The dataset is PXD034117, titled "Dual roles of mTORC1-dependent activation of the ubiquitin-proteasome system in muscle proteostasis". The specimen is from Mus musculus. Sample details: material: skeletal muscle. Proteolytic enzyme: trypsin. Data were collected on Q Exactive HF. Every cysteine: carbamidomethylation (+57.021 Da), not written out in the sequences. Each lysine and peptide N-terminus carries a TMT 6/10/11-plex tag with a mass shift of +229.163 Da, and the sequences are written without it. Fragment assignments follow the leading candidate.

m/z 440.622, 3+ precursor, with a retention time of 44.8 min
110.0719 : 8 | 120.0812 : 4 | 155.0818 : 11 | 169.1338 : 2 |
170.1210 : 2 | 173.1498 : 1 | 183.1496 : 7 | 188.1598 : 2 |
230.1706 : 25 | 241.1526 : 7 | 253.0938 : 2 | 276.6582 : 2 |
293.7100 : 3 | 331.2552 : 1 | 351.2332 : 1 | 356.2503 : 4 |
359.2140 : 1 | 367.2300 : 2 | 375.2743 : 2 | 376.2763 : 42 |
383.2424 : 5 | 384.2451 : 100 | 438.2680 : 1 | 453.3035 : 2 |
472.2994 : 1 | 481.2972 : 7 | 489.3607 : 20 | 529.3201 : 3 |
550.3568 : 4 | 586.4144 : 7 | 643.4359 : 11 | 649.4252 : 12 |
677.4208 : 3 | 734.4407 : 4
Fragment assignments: {"internal-GP": 155.0818, "intact tag": 230.1706, "y3^2": 293.7100, "a2": 356.2503, "y1": 376.2763, "b2": 384.2451, "a3": 453.3035, "b3": 481.2972, "y2": 489.3607, "y3": 586.4144, "y4": 643.4359, "a5": 649.4252, "b5": 677.4208, "b6": 734.4407}
Candidates:
* PGPPVGPIK (prob. 99%)
Formula: C57[13C]8H108N12[15N]2O14 | Matched intensity: 81% | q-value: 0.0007 | Protein: Titin (Ttn, A2ASS6) | Species: Mus musculus | Measured neutral mass: 1318.844 Da